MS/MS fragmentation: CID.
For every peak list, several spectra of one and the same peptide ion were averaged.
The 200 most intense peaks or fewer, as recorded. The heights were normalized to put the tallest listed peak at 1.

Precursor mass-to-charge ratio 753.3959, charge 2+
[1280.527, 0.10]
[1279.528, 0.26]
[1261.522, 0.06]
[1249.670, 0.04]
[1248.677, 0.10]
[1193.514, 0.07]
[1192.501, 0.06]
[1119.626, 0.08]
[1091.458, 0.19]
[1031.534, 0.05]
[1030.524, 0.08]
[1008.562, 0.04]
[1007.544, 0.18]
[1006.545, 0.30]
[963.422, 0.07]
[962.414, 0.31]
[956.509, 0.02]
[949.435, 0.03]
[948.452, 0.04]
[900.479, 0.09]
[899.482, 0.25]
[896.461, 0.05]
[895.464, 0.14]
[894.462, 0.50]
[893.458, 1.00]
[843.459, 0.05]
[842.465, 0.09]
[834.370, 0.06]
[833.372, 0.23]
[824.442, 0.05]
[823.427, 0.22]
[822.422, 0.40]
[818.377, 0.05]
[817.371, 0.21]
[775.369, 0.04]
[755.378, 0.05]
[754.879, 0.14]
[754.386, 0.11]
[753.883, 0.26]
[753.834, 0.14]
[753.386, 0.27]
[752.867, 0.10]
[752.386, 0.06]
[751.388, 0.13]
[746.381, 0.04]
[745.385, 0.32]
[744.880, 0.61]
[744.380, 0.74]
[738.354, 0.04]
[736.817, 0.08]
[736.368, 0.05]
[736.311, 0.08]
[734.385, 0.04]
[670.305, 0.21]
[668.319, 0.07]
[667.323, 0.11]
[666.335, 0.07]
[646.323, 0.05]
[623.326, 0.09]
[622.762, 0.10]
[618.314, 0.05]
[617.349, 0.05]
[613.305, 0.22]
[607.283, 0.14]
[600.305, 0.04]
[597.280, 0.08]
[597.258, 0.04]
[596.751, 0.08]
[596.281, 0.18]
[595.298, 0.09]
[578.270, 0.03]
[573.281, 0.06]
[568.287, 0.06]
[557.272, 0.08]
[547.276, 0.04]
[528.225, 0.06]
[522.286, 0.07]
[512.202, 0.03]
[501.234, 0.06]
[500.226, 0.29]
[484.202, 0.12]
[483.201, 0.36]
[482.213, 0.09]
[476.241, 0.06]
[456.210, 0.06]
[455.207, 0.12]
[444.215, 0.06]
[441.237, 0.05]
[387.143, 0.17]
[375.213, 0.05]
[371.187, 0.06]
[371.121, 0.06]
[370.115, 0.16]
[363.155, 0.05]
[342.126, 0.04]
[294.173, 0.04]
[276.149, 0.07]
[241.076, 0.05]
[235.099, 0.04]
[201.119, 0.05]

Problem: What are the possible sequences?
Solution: {"QEELIAAQTFVEK": "secure, 99%"}

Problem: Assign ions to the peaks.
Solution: 276.149 -> y2 | 375.213 -> y3 | 522.286 -> y4 | 623.326 -> y5 | 751.388 -> y6 | 822.422 -> y7 | 893.458 -> y8 | 1006.545 -> y9 | 1119.626 -> y10 | 1248.677 -> y11 | 387.143 -> b3 | 500.226 -> b4 | 613.305 -> b5 | 241.076 -> b2-NH3 | 370.115 -> b3-NH3 | 482.213 -> b4-H2O | 483.201 -> b4-NH3 | 595.298 -> b5-H2O | 596.281 -> b5-NH3 | 666.335 -> b6-H2O | 667.323 -> b6-NH3 | 738.354 -> b7-NH3 | 744.380 -> prec-H2O^2 | 753.386 -> prec^2 | 476.241 -> int(QTFV) | 371.121 -> b3-NH3 M+1 | 484.202 -> b4-NH3 M+1 | 501.234 -> b4 M+1 | 597.280 -> b5-NH3 M+1 | 668.319 -> b6-NH3 M+1 | 744.880 -> prec-H2O^2 M+1 | 745.385 -> prec-H2O^2 M+2 | 752.386 -> y6 M+1 | 753.883 -> prec^2 M+1 | 754.386 -> prec^2 M+2 | 754.879 -> prec^2 M+3 | 823.427 -> y7 M+1 | 824.442 -> y7 M+2 | 894.462 -> y8 M+1 | 895.464 -> y8 M+2 | 896.461 -> y8 M+3 | 1007.544 -> y9 M+1 | 1008.562 -> y9 M+2 | 1249.670 -> y11 M+1